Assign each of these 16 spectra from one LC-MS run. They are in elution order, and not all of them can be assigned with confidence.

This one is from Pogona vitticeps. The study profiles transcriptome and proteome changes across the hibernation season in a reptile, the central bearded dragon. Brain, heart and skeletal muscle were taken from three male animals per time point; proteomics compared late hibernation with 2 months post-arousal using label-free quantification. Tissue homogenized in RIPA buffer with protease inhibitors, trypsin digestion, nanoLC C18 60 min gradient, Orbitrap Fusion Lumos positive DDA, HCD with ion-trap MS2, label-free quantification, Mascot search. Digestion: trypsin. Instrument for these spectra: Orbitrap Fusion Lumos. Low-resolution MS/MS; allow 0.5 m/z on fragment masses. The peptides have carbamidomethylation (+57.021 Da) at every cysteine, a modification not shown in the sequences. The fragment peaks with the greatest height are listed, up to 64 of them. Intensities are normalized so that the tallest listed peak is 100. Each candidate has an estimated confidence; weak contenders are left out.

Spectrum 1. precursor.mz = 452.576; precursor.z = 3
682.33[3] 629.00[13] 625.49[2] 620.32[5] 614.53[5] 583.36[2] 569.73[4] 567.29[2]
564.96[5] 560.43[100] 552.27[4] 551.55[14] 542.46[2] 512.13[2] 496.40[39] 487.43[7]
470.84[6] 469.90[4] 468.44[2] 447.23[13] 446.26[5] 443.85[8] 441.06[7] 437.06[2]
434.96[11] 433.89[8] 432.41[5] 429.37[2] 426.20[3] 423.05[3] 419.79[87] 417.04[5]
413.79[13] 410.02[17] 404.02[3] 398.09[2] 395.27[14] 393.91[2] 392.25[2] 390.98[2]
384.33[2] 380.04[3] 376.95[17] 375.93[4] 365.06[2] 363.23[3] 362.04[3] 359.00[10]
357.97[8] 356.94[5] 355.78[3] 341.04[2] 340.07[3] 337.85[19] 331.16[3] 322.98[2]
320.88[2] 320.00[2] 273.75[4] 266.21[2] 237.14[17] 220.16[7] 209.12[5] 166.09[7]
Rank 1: unknown

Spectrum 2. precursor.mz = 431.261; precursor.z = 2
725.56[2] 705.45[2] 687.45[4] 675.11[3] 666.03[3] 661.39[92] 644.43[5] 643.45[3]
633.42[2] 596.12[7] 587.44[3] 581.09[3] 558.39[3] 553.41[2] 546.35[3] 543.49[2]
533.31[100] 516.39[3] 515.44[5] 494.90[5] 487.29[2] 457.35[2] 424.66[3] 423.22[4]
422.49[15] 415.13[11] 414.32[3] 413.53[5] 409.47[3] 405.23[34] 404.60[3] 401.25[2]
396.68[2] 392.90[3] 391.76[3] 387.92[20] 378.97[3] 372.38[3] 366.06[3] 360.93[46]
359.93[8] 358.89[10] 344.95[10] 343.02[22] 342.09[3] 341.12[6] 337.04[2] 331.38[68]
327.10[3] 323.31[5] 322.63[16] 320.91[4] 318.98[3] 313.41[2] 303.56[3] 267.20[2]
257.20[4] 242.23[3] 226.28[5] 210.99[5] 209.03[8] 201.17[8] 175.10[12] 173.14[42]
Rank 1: SLKKTER
Conf.: probable
Cleavages seen: 6 of 6
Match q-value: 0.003
Stretches of unproven order: none
Labelled peaks:
| m/z | ion |
|---|---|
| 173.14 | a2 |
| 175.10 | y1 |
| 201.17 | b2 |
| 331.38 | y5++ |
| 387.92 | y6++ |
| 405.23 | y3 |
| 422.49 | parent-H2O++ |
| 457.35 | b4 |
| 533.31 | y4 |
| 558.39 | b5 |
| 643.45 | y5-H2O |
| 661.39 | y5 |
| 687.45 | b6 |

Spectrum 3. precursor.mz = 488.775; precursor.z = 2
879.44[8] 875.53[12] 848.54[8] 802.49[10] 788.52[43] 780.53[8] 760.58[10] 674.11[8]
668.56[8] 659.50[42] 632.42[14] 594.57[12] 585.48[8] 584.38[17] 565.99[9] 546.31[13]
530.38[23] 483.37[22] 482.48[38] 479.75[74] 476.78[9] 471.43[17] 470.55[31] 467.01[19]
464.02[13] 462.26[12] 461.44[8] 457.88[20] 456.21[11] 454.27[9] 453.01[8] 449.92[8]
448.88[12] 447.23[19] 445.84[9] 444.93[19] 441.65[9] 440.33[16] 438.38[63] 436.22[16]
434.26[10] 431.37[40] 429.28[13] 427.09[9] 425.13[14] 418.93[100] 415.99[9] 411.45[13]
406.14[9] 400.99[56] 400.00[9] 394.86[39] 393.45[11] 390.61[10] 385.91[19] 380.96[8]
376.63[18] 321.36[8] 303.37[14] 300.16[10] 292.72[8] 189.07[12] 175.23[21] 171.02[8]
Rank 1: TSDIEKRK
Conf.: possible
Labelled peaks:
| m/z | ion |
|---|---|
| 171.02 | b2-H2O |
| 189.07 | b2 |
| 303.37 | y2 |
| 394.86 | y6++ |
| 431.37 | y3 |
| 438.38 | y7++ |
| 479.75 | parent-H2O++ |
| 546.31 | b5 |
| 674.11 | b6 |
| 788.52 | y6 |
| 875.53 | y7 |

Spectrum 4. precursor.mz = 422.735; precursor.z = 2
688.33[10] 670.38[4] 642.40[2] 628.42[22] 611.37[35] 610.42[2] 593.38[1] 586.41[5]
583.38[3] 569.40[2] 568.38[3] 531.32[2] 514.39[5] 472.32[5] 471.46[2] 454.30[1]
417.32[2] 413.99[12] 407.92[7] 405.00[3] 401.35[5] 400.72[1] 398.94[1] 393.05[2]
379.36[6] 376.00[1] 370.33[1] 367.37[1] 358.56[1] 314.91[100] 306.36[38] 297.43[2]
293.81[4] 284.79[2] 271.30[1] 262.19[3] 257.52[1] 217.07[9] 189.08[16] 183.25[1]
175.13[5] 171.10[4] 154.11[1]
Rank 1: SEPIRSR
Conf.: likely
Labelled peaks:
| m/z | ion |
|---|---|
| 175.13 | y1 |
| 189.08 | a2 |
| 217.07 | b2 |
| 262.19 | y2 |
| 314.91 | y5++ |
| 379.36 | y6++ |
| 401.35 | y3-NH3 |
| 413.99 | parent-H2O++ |
| 514.39 | y4-NH3 |
| 583.38 | b5 |
| 610.42 | y5-H2O |
| 611.37 | y5-NH3 |
| 628.42 | y5 |
| 642.40 | a6 |
| 670.38 | b6 |

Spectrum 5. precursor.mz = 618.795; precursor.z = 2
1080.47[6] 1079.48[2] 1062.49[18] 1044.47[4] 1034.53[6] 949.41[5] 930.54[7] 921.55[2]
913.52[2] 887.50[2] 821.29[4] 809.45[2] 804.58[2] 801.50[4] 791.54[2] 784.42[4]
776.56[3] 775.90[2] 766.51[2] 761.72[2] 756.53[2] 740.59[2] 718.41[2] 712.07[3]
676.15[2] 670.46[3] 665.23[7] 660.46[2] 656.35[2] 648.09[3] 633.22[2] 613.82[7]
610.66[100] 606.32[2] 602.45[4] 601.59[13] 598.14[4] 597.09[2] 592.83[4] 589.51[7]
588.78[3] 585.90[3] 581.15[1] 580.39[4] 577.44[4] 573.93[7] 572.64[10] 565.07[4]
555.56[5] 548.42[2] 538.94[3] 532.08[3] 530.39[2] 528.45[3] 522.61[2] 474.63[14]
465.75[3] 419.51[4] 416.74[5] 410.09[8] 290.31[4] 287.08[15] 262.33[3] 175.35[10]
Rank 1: CEEMDRKLR
Conf.: probable
Cleavages seen: 6 of 8
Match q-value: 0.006
Stretches of unproven order: M4-D5, R6-K7
Labelled peaks:
| m/z | ion |
|---|---|
| 175.35 | y1 |
| 262.33 | a2 |
| 287.08 | y4++ |
| 290.31 | b2 |
| 410.09 | y6++ |
| 419.51 | b3 |
| 474.63 | y7++ |
| 538.94 | y8++ |
| 555.56 | y4-NH3 |
| 572.64 | y4 |
| 665.23 | b5 |
| 949.41 | b7 |
| 1062.49 | b8 |

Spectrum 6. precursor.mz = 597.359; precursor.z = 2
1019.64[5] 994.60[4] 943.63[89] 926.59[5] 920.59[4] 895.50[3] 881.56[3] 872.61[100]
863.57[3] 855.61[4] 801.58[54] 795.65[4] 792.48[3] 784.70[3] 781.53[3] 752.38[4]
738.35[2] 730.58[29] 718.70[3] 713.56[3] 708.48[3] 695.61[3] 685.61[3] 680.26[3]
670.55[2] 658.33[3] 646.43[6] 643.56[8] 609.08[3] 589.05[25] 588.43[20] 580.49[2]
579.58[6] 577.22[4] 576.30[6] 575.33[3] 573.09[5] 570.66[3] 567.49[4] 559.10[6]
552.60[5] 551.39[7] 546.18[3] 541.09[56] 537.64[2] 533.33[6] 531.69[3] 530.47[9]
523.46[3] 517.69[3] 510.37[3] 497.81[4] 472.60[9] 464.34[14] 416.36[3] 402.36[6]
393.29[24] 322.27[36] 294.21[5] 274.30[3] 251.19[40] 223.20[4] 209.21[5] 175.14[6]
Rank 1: (ac)-AHAAASIKKVR
Conf.: confident
Cleavages seen: 10 of 10
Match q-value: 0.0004
Stretches of unproven order: none
Labelled peaks:
| m/z | ion |
|---|---|
| 175.14 | y1 |
| 223.20 | a2 |
| 251.19 | b2 |
| 274.30 | y2 |
| 294.21 | a3 |
| 322.27 | b3 |
| 393.29 | b4 |
| 402.36 | y3 |
| 464.34 | b5 |
| 472.60 | y9++ |
| 530.47 | y4 |
| 533.33 | b6-H2O |
| 541.09 | y10++ |
| 551.39 | b6 |
| 588.43 | parent-H2O++ |
| 643.56 | y5 |
| 646.43 | b7-H2O |
| 713.56 | y6-NH3 |
| 730.58 | y6 |
| 792.48 | b8 |
| 801.58 | y7 |
| 855.61 | y8-NH3 |
| 872.61 | y8 |
| 920.59 | b9 |
| 943.63 | y9 |
| 1019.64 | b10 |

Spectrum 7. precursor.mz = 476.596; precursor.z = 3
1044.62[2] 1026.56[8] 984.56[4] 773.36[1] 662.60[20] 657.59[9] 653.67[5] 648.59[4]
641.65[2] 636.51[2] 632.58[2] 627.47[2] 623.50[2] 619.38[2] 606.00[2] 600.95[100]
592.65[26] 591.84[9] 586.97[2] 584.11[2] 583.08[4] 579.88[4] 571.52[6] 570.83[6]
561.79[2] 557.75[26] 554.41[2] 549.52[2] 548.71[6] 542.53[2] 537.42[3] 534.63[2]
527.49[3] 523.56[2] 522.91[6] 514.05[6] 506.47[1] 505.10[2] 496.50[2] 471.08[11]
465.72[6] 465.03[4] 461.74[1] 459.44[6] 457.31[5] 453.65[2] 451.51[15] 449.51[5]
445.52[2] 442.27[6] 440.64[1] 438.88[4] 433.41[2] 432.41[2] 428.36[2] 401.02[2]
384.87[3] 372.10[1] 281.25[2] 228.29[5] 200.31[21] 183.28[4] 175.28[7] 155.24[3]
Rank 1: NLSSEEIARPRR
Conf.: confident
Cleavages seen: 7 of 11
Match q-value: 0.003
Stretches of unproven order: I7-R11
Labelled peaks:
| m/z | ion |
|---|---|
| 175.28 | y1 |
| 200.31 | a2 |
| 228.29 | b2 |
| 384.87 | y6++ |
| 449.51 | y7++ |
| 471.08 | parent-H2O+++ |
| 514.05 | y8++ |
| 557.75 | y9++ |
| 591.84 | y10-H2O++ |
| 600.95 | y10++ |
| 657.59 | y11++ |
| 1026.56 | y8 |

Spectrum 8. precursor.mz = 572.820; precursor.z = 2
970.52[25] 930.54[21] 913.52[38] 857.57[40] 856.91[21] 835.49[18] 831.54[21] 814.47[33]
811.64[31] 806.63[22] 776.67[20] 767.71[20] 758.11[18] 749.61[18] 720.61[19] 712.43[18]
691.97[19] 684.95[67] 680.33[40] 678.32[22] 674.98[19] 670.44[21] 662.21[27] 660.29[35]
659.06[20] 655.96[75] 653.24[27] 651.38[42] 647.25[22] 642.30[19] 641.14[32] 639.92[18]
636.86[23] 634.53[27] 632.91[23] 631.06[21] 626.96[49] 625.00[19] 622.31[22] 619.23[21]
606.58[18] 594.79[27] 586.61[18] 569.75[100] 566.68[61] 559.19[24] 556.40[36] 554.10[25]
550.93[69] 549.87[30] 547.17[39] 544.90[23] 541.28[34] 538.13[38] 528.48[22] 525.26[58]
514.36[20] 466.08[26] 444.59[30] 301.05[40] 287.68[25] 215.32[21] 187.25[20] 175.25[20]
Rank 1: TLVEEERLR
Conf.: possible
Labelled peaks:
| m/z | ion |
|---|---|
| 175.25 | y1 |
| 187.25 | a2 |
| 215.32 | b2 |
| 831.54 | y6 |
| 857.57 | b7 |
| 930.54 | y7 |
| 970.52 | b8 |

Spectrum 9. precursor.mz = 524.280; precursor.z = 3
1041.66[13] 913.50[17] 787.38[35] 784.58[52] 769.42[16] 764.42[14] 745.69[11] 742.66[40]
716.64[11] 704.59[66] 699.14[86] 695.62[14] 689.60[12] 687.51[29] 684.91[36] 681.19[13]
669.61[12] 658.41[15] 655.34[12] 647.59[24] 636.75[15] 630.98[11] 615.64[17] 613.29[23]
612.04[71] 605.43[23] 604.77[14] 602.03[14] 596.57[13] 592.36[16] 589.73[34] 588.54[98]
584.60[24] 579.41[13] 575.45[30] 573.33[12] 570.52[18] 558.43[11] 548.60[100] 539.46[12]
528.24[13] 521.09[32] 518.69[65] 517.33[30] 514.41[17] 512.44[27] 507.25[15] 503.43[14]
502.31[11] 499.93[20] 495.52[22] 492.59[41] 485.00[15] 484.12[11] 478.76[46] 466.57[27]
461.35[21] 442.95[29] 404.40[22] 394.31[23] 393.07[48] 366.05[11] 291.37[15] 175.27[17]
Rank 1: SSSMHKEPVALLGSK
Conf.: confident
Cleavages seen: 11 of 14
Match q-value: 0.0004
Stretches of unproven order: M4-H5, L12-G13, S14-K15
Labelled peaks:
| m/z | ion |
|---|---|
| 393.07 | y8++ or b4 |
| 404.40 | y4 |
| 442.95 | b8++ |
| 466.57 | y13+++ |
| 492.59 | b9++ |
| 517.33 | y5 |
| 575.45 | b11-H2O++ |
| 584.60 | b11++ |
| 588.54 | y6 |
| 589.73 | y6 M+1 |
| 655.34 | y12++ |
| 658.41 | b6 |
| 669.61 | b13++ |
| 687.51 | y7 |
| 699.14 | y13++ |
| 742.66 | y14++ |
| 769.42 | b7-H2O |
| 784.58 | y8 |
| 787.38 | b7 |
| 913.50 | y9 |
| 1041.66 | y10 |

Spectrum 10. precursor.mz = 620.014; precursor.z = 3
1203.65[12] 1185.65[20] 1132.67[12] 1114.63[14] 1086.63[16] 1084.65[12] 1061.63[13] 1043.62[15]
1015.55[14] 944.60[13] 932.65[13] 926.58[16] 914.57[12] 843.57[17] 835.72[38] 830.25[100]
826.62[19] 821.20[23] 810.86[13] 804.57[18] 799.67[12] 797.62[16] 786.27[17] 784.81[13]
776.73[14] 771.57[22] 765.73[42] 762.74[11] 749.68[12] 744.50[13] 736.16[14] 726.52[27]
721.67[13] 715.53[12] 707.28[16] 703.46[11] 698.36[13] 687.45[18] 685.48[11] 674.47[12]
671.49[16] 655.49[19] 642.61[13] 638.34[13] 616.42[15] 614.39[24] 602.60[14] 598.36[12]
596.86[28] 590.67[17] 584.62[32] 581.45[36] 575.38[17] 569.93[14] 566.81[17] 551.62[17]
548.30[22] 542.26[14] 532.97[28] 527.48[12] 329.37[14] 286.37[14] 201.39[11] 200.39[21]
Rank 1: no reliable match

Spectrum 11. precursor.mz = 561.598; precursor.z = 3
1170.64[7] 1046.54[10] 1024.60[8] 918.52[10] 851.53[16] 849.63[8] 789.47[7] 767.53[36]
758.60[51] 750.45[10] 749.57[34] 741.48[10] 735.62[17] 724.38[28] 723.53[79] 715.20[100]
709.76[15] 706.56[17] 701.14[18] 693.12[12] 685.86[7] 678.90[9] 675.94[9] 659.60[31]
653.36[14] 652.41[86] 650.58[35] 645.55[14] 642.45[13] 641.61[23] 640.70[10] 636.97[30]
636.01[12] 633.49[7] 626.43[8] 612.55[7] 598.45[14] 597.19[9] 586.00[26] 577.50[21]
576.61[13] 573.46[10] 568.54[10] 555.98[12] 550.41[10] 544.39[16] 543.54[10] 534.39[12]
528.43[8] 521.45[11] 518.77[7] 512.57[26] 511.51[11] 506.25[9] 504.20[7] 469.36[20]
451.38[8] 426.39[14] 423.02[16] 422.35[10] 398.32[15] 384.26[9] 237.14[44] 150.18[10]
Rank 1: QGNTKQRIDEFESM
Conf.: probable
Cleavages seen: 6 of 13
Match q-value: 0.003
Stretches of unproven order: Q1-G2, N3-D9
Labelled peaks:
| m/z | ion |
|---|---|
| 150.18 | y1 |
| 237.14 | y2 |
| 398.32 | b7-H2O++ |
| 521.45 | b9++ |
| 555.98 | parent-H2O+++ |
| 586.00 | b10++ |
| 650.58 | b11-H2O++ |
| 659.60 | b11++ |
| 715.20 | b12-H2O++ or b12-NH3++ |
| 723.53 | b12++ |
| 749.57 | y12++ |
| 758.60 | b13-H2O++ |
| 767.53 | b13++ |
| 1024.60 | b9-NH3 |
| 1170.64 | b10 |

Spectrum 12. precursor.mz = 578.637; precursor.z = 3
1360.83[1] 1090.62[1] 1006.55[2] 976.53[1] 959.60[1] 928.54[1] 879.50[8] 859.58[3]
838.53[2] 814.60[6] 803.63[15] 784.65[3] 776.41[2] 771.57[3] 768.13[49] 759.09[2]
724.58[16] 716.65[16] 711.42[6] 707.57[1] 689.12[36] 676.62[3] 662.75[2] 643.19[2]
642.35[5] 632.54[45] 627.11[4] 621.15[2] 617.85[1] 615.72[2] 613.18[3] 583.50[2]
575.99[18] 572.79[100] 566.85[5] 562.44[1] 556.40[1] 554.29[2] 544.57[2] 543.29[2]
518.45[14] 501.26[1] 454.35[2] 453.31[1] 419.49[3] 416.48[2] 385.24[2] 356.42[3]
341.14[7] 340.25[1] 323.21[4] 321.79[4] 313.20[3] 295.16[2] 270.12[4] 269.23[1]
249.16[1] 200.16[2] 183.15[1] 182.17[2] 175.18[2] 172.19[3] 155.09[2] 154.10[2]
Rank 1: QASALIDRPAPYFER
Conf.: confident
Cleavages seen: 10 of 14
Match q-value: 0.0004
Stretches of unproven order: P9-A10, P11-Y12, F13-R15
Labelled peaks:
| m/z | ion |
|---|---|
| 172.19 | a2 |
| 182.17 | b2-H2O |
| 200.16 | b2 |
| 270.12 | b3-NH3 |
| 356.42 | y5++ |
| 518.45 | y8++ |
| 566.85 | y9-H2O++ |
| 572.79 | parent-H2O+++ |
| 575.99 | y9++ |
| 632.54 | y10++ |
| 642.35 | b12++ |
| 689.12 | y11++ |
| 711.42 | y5 |
| 724.58 | y12++ |
| 768.13 | y13++ |
| 771.57 | b14-H2O++ |
| 803.63 | y14++ |
| 879.50 | y7 |

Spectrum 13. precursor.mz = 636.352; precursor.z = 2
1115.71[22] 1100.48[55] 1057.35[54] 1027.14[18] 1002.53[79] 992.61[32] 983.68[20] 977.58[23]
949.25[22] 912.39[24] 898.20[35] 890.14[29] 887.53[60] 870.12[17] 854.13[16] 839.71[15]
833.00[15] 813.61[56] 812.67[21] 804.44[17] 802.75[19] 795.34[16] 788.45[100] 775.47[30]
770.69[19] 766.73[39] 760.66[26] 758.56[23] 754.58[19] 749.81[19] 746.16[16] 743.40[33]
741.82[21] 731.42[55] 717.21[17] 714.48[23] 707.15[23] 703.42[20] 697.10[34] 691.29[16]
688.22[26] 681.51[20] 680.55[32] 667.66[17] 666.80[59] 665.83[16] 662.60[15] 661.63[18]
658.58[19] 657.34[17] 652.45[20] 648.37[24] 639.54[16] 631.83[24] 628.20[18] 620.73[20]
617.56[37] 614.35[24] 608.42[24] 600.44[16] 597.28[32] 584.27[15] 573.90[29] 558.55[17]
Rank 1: GVIDVGNSLIER
Conf.: likely
Labelled peaks:
| m/z | ion |
|---|---|
| 617.56 | y5 |
| 731.42 | y6 |
| 788.45 | y7 |
| 887.53 | y8 |
| 1002.53 | y9 |
| 1115.71 | y10 |

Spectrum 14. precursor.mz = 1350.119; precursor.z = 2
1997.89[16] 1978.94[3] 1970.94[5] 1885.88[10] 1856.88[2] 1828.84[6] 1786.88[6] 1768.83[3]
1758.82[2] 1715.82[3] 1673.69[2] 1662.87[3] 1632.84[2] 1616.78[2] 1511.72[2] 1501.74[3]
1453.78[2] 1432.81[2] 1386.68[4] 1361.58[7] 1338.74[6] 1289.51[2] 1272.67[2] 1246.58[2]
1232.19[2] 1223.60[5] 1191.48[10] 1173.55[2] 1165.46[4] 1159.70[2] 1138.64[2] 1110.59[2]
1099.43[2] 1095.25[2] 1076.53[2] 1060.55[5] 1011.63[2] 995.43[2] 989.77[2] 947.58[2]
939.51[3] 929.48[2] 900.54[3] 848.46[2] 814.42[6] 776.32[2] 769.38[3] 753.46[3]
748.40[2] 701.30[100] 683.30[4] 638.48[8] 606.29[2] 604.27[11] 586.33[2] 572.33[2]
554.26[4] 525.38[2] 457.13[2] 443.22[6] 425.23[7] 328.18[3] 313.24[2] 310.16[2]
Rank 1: GLPVMDYYCFDPSKIVLPPDDEE
Conf.: probable
Cleavages seen: 10 of 22
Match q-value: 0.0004
Stretches of unproven order: G1-Y7, P12-K14, P19-E23
Labelled peaks:
| m/z | ion |
|---|---|
| 604.27 | y5 |
| 683.30 | y6-H2O |
| 701.30 | y6 |
| 748.40 | a7 |
| 776.32 | b7 |
| 814.42 | y7 |
| 939.51 | b8 |
| 1099.43 | b9 |
| 1223.60 | y11-H2O |
| 1246.58 | b10 |
| 1338.74 | y12 |
| 1361.58 | b11 |
| 1453.78 | y13 |
| 1673.69 | b14 |
| 1758.82 | a15 |
| 1768.83 | b15-H2O |
| 1786.88 | b15 |
| 1885.88 | b16 |
| 1970.94 | a17 |

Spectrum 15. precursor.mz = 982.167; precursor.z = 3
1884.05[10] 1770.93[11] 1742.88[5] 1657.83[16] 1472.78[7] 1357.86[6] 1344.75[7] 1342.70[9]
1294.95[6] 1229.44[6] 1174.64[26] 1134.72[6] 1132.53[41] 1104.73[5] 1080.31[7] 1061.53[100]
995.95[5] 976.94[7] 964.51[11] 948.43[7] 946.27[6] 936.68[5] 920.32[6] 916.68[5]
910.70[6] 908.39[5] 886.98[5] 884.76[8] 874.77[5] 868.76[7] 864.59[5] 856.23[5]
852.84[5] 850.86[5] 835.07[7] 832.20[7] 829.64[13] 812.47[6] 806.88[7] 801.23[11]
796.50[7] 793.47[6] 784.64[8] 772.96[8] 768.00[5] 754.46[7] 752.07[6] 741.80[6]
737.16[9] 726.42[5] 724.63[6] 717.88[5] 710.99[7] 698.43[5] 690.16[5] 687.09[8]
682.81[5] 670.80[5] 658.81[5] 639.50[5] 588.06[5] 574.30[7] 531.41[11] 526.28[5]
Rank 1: MTMADIERIAPLEEGILPYNLAEAQR
Conf.: confident
Cleavages seen: 9 of 25
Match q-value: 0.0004
Stretches of unproven order: M1-R8, I9-A10, P11-L12, L17-P18, Y19-L21, A22-R26
Labelled peaks:
| m/z | ion |
|---|---|
| 531.41 | b9++ or y9++ |
| 574.30 | y5 |
| 737.16 | y13++ |
| 801.23 | b14++ |
| 829.64 | b15++ |
| 948.43 | b8 |
| 964.51 | y8 |
| 1061.53 | y9 or b9 |
| 1132.53 | b10 |
| 1174.64 | y10 |
| 1342.70 | b12 |
| 1344.75 | y12 |
| 1657.83 | b15 |
| 1770.93 | b16 |
| 1884.05 | y17 or b17 |

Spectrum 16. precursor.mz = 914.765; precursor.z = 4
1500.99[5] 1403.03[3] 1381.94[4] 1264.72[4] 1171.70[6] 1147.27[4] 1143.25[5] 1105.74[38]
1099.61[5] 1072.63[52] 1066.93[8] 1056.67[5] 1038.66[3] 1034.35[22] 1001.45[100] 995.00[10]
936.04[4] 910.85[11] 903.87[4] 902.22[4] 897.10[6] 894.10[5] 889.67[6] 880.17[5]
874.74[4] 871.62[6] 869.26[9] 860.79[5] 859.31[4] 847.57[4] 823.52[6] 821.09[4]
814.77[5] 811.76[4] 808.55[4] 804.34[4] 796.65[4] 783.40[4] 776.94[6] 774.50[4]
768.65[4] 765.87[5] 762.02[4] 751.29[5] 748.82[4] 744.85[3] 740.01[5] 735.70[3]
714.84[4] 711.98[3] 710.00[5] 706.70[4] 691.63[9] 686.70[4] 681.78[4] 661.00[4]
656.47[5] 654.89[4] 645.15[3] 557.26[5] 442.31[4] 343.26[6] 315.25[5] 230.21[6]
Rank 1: none found